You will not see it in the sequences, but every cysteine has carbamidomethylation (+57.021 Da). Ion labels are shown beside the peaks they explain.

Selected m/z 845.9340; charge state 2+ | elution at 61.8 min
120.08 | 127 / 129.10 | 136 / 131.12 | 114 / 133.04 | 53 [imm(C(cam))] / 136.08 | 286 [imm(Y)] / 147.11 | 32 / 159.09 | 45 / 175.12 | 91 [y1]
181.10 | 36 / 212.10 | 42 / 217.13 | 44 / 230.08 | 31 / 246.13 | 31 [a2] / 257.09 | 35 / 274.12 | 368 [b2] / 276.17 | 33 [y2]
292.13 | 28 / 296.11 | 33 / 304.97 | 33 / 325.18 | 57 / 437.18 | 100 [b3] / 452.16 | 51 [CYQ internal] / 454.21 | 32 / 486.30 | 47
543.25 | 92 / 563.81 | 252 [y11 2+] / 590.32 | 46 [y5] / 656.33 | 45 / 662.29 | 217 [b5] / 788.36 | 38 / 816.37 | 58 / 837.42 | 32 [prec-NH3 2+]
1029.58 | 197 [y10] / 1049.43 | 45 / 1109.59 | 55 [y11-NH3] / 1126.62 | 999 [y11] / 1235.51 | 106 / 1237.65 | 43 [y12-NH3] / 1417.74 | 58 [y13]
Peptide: ICYQPPSAALSINTR
Match confidence: 0.99
Chemical formula: C73H119N21O23S
Calculated mass: 1689.8508 Da
Precursor mass error: +1.5 ppm
Intensity explained: 70%
Backbone bonds with an ion: 7 of 14
From protein: Calx-beta domain-containing protein (DPMN_106530, A0A9D4K552)
Position in protein: 706-720
Residues the ladder does not order: I1-C2, P6-L10, S11-N13

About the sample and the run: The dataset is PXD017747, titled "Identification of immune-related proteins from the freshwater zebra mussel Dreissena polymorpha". The sample originates from Dreissena polymorpha. Digestion: trypsin. The peptides were measured on Q Exactive HF.